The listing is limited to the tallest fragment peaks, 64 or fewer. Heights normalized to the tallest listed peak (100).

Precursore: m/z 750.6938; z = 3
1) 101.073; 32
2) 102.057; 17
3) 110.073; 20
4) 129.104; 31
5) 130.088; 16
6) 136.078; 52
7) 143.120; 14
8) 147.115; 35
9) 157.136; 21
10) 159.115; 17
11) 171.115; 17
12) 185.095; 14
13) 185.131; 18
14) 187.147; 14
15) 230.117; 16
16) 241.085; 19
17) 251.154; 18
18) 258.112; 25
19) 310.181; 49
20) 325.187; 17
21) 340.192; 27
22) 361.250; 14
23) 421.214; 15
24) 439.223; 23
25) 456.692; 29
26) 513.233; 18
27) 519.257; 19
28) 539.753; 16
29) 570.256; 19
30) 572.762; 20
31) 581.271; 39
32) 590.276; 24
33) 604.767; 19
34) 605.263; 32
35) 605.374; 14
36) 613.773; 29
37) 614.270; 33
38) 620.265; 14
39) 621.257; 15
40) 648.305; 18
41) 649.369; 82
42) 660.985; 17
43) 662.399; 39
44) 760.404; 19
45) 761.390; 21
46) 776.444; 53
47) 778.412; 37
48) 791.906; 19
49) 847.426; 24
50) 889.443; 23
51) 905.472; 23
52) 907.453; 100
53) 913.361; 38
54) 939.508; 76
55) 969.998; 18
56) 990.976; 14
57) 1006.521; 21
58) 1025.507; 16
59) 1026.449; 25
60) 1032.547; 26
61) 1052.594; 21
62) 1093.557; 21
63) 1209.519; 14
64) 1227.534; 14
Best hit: QEGWHYELNSVEEPIEYK
Probability correct: 0.99
Alternative assignments: none
PTMs: none | Molecular formula: C102H144N24O34 | Precursor error: +14.2 ppm | Share of listed intensity explained: 58% | Backbone bonds with an ion: 9 of 17 | From protein: Peptidase M16 (CNY62_03405, A0A1D2KBB4) | Protein positions: 145-162 | Organism: Brochothrix thermosphacta | Observed mass: 2249.060 Da | Stretches of unproven order: Q1-E2, G3-N9, P14-I15
Identified fragments: y1 = 147.115, y2 = 310.181, y3 = 439.223, y5 = 649.369, y5^2+ = 325.187, y6 = 778.412, y7 = 907.453, y8 = 1006.521, y9 = 1093.557, b2 = 258.112, y1-H2O = 129.104, y1-NH3 = 130.088, y3-H2O = 421.214, y6-H2O = 760.404, y6-NH3 = 761.390, y7-H2O = 889.443, b2-NH3 = 241.085, b5-H2O = 620.265, b5-NH3 = 621.257, b7-NH3 = 913.361, b7-H2O^2+ = 456.692, b8-NH3 = 1026.449, b8-H2O^2+ = 513.233, b9-H2O^2+ = 570.256, b10-NH3 = 1227.534, b10-H2O^2+ = 613.773, b10-NH3^2+ = 614.270, a1 = 101.073, a2 = 230.117, int. EPI = 340.192, immonium E = 102.057, immonium H = 110.073, immonium Y = 136.078

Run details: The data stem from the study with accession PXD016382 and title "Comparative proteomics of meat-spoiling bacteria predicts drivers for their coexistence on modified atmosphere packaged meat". Conditions of this sample: material: bacterial cells; medium: meat simulation medium; time: exponential growth phase. The digestion used trypsin. The peptide ions were fragmented by HCD; the mass spectrometer was Q Exactive HF-X.